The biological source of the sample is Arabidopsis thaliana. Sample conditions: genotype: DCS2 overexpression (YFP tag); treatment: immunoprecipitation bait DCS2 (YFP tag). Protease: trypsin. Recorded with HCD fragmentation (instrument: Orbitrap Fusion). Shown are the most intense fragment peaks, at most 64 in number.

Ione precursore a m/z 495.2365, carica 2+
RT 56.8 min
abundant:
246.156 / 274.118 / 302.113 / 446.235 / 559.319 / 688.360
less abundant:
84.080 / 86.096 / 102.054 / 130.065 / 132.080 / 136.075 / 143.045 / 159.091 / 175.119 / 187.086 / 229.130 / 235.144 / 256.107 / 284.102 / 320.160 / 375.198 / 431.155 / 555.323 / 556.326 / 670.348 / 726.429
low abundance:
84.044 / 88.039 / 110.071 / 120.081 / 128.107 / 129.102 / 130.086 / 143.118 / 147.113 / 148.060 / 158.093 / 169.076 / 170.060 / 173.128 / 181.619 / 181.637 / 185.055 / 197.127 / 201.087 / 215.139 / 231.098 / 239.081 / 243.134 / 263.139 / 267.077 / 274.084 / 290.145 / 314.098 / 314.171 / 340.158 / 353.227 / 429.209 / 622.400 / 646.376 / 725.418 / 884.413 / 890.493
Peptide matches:
1. DWELAEAR (high)
Mods: none
Elemental formula: C43H64N12O15
Mass error: -3.0 ppm
Matched intensity: 68%
Bonds covered: 6 of 7
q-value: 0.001
Measured neutral mass: 988.458 Da
Assignments: y1 = 175.12, y2 = 246.16, y3 = 375.20, y4 = 446.24, y5 = 559.32, y6 = 688.36, b2 = 302.11, b3 = 431.16, y1-NH3 = 158.09, y2-NH3 = 229.13, y4-NH3 = 429.21, y6-H2O = 670.35, b2-H2O = 284.10, a1 = 88.04, a2 = 274.12, internal AE = 201.09, internal EL-CO = 215.14, internal EL = 243.13, internal ELA = 314.17, E-H2O immonium = 84.04, L/I immonium = 86.10, E immonium = 102.05, W immonium = 159.09